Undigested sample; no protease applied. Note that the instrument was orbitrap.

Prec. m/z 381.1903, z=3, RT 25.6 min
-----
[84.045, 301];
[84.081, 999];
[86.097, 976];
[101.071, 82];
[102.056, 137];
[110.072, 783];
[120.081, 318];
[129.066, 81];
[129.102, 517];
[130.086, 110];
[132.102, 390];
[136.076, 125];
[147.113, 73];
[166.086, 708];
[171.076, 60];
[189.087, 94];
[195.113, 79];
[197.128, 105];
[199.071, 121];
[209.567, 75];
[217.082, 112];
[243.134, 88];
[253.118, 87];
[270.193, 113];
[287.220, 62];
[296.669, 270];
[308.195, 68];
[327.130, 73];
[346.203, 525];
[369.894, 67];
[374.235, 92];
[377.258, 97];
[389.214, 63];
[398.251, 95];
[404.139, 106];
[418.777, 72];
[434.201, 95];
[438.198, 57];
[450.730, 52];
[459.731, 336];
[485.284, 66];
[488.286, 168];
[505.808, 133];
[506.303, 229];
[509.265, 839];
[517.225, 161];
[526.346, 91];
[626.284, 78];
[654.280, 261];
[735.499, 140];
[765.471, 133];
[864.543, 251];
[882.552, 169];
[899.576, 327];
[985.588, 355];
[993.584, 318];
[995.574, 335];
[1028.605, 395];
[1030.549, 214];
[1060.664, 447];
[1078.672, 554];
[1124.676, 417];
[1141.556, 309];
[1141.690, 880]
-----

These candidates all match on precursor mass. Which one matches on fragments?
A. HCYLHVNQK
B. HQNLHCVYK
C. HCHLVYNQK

Choice A, HCYLHVNQK. Matches among the b and y ions: 8 for A, 1 for B and 4 for C.

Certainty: confident, 99%
What each peak is: 84.081 (immonium K-17), 86.097 (immonium L/I), 110.072 (immonium H), 129.102 (y1-18), 1141.556 (precursor), 84.045 (immonium Q-17), 654.280 (b5), 488.286 (y4), 517.225 (b4), 136.076 (immonium Y), 130.086 (y1-17), 404.139 (b3), 434.201 (b7(2+)), 101.071 (immonium Q), 195.113 (y3(2+)), 626.284 (a5), 147.113 (y1), 389.214 (y3)